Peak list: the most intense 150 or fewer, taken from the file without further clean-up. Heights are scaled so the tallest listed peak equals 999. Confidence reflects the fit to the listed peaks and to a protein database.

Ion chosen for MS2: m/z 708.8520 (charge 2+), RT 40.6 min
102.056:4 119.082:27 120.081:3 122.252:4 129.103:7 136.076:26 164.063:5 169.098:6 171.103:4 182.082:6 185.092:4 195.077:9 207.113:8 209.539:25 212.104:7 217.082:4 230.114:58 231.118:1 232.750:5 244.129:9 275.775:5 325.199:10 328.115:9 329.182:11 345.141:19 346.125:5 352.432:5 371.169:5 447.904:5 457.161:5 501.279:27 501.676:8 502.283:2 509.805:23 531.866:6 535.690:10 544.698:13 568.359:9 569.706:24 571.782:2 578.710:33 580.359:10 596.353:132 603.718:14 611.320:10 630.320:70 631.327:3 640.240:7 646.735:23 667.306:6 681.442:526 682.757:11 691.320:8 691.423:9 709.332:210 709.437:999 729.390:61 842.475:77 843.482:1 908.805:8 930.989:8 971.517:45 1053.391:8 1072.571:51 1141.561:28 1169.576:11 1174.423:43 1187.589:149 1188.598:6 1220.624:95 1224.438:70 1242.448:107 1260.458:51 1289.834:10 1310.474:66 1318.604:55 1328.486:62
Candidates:
1) TQDTELVETRPAG (prob. 99%)
Modified residues: none
Theoretical neutral mass: 1415.6892 Da
Precursor error: +0.1 ppm
Intensity explained: 18%
Observed mass: 1415.689 Da
Order not fixed by the main ion series: T1-Q2, T9-R10, P11-G13
Annotation: 102.056 imm(E), 212.104 b2-H2O, 230.114 b2, 231.118 b2 13C, 244.129 y3, 325.199 internal RPA, 328.115 b3-NH3, 345.141 b3, 346.125 internal DTE, 501.279 y5, 502.283 y5 13C, 630.320 y6, 631.327 y6 13C, 729.390 y7, 842.475 y8, 843.482 y8 13C, 971.517 y9, 1072.571 y10, 1169.576 y11-H2O, 1187.589 y11, 1188.598 y11 13C

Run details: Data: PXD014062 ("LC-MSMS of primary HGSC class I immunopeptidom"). The biological source of the sample is Homo sapiens. Sample details: material: ovarian tumor tissue; clinical group: high-grade serous ovarian carcinoma; extract: MHC class I immunoprecipitated peptides (W6/32). Undigested sample; no protease applied. These spectra were measured on Q Exactive HF.